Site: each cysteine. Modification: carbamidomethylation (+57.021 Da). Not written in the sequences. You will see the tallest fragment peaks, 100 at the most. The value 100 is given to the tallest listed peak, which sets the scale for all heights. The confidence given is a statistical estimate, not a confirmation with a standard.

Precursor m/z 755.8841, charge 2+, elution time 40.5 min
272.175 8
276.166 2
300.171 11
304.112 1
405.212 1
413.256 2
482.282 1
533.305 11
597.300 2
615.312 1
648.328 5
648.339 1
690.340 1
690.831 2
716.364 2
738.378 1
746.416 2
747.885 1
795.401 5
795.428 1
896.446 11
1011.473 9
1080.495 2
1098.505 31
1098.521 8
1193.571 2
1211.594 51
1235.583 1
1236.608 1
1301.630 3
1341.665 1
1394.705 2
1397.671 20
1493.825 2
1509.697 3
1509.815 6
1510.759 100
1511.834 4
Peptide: LWLSDTFDKETR
Assignment confidence: 99%
Mods: none
Chemical formula: C68H103N17O22
Calculated monoisotopic mass: 1509.7464 Da
Mass error: +4.8 ppm
Intensity explained: 89%
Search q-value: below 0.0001
Stretches of unproven order: T11-R12
Explained peaks:
276.166  y2
405.212  y3
533.305  y4
648.328  y5
795.401  y6
896.446  y7
1011.473  y8
1098.505  y9
1211.594  y10
1397.671  y11
300.171  b2
413.256  b3
615.312  b5
716.364  b6
1235.583  b10
1080.495  y9-18
1193.571  y10-18
690.340  y11-18^2+
690.831  y11-17^2+
482.282  b4-18
597.300  b5-18
272.175  a2
1510.759  parent
304.112  int SDT

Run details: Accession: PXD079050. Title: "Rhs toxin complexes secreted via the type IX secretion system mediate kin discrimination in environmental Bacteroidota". The sample material stems from Chryseobacterium nematophagum. Peptides were produced with trypsin as the protease. Mass spectrometer: timsTOF HT.